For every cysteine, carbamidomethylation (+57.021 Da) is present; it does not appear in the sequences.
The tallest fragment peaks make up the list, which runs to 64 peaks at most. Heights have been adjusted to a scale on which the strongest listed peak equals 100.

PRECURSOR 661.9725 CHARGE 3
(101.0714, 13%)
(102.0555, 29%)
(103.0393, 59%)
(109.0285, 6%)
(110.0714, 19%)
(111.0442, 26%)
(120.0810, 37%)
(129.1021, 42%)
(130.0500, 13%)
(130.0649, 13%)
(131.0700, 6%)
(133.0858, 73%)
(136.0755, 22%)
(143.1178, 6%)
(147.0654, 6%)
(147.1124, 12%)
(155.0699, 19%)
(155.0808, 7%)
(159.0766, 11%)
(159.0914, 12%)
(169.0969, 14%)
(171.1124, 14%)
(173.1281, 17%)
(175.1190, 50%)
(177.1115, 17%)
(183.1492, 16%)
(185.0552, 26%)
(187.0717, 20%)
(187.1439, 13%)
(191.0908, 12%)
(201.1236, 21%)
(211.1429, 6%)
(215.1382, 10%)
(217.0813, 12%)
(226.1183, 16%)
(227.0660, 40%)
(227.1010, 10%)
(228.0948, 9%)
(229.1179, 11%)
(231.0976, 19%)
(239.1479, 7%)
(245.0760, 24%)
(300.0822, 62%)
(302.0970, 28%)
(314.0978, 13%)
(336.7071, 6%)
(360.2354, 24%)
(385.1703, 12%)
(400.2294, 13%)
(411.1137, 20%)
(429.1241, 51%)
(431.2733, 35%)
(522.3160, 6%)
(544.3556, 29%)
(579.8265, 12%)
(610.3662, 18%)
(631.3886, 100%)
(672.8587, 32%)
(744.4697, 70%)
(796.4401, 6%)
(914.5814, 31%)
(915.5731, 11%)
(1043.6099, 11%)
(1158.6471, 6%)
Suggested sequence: [Acetyl]-SDS[Phospho]DLGEDEGLLSLAGKR (80%); alternatively [Acetyl]-S[Phospho]DSDLGEDEGLLSLAGKR (20%)
The peaks do not settle the modification site.
From protein: Homeobox protein TGIF2 (TGIF2, Q9GZN2)
Peak assignments for the first candidate:
175.1190 y1
360.2354 y3
431.2733 y4
544.3556 y5
631.3886 y6
744.4697 y7
914.5814 y9
1043.6099 y10
522.3160 y10++
1158.6471 y11
579.8265 y11++
672.8587 y13++
130.0500 b1
245.0760 b2
227.0660 b2-H2O
314.0978 b3-H3PO4
429.1241 b4-H3PO4
102.0555 a1
217.0813 a2
143.1178 int LG-CO
159.0766 int GE-CO
171.1124 int LG
173.1281 int LS-CO
187.0717 int GE
201.1236 int LS
229.1179 int DL
302.0970 int GED

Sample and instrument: Sample organism: Homo sapiens. Conditions of this sample: health: multiple myeloma; strain: AMO-1; extract: phosphopeptide enrichment (Fe3+-IMAC). The enzyme used for digestion was trypsin. How were the spectra acquired? On Q Exactive Plus, using HCD.